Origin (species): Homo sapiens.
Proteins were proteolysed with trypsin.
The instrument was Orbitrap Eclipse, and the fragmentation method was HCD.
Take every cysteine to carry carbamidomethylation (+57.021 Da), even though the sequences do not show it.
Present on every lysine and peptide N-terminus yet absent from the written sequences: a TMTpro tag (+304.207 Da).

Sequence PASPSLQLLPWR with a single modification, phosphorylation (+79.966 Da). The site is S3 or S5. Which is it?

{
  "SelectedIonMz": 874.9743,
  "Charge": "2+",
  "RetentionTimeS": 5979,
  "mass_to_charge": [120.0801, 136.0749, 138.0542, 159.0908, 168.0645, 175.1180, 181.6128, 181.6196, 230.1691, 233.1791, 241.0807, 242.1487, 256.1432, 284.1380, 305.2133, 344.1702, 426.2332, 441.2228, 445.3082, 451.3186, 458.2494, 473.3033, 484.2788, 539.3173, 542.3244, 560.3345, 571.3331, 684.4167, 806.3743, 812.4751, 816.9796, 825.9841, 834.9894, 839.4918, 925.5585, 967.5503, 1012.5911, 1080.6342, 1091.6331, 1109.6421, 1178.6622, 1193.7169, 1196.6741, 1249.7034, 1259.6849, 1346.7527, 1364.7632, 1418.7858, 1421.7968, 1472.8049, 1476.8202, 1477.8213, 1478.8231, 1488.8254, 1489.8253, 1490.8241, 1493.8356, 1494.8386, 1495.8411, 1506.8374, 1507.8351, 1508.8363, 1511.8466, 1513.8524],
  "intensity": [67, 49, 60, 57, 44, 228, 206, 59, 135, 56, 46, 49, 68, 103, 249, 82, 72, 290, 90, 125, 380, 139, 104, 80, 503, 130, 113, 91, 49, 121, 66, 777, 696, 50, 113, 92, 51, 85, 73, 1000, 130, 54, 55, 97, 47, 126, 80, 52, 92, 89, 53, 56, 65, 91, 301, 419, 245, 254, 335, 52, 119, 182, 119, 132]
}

y_8 at 1012.5911 and y_9 at 1109.6421: consistent with S3, not with S5. It sits on S3: PAS(ph)PSLQLLPWR.

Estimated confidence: very strong
Peaks accounted for: 159.0908 is imm. W, 175.1180 is y_1, 242.1487 is LQ internal, 256.1432 is PW-CO internal, 284.1380 is PW internal, 305.2133 is tag ion, 344.1702 is y_2-NH3, 426.2332 is PSLQ internal, 441.2228 is y_3-NH3, 445.3082 is a_2, 458.2494 is y_3, 473.3033 is b_2, 539.3173 is PSLQL internal, 542.3244 is b_3-H3PO4, 571.3331 is y_4, 684.4167 is y_5, 806.3743 is b_5-H2O, 812.4751 is y_6, 825.9841 is prec-H3PO4²⁺, 839.4918 is b_6-H3PO4, 925.5585 is y_7, 967.5503 is b_7-H3PO4, 1012.5911 is y_8, 1080.6342 is b_8-H3PO4, 1091.6331 is y_9-H2O, 1109.6421 is y_9, 1178.6622 is y_10-H3PO4, 1193.7169 is b_9-H3PO4, 1249.7034 is y_11-H3PO4